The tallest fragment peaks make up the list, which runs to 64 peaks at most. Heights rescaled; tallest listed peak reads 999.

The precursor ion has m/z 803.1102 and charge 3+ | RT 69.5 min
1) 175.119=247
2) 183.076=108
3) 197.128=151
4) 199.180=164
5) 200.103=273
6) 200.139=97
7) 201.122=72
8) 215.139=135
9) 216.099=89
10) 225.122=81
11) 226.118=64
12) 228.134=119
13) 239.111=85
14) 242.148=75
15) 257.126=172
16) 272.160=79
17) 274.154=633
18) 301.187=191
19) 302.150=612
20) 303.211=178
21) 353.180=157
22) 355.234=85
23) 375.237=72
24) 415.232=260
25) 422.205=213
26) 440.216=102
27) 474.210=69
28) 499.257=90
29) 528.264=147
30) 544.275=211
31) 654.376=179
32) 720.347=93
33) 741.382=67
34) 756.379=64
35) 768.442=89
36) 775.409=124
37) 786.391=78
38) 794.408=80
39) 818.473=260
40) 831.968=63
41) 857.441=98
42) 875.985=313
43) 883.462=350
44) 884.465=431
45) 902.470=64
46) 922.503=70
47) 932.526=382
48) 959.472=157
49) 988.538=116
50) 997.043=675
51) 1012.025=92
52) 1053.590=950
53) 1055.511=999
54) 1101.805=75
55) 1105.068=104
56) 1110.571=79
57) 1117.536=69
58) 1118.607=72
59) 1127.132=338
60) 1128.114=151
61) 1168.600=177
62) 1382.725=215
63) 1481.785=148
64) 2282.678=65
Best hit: (+57.02)-PFLELDTNLPANRVPAGLEKR (prob. 80%)
Assigned peaks: 175.119 (y1) | 197.128 (int. VP) | 200.139 (int. NL-CO) | 216.099 (int. TN) | 226.118 (int. PAG) | 228.134 (int. NL) | 242.148 (int. AGL) | 274.154 (a2) | 302.150 (b2) | 303.211 (y2) | 415.232 (b3) | 544.275 (b4) | 654.376 (y12++) | 818.473 (y15++) | 875.985 (y16++) | 932.526 (y17++) | 988.538 (b18++) | 997.043 (y18++) | 1053.590 (y19++) | 1118.607 (y20-NH3++) | 1127.132 (y20++)

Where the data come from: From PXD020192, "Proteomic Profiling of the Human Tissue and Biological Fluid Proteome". Organism of origin: Homo sapiens. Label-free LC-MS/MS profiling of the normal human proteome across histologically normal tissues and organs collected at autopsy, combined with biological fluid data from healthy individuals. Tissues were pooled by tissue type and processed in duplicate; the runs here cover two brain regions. Experimental condition: material: medulla oblongata; clinical group: normal. Digestion: trypsin. The instrument in this experiment was Q Exactive HF; ions were fragmented by HCD.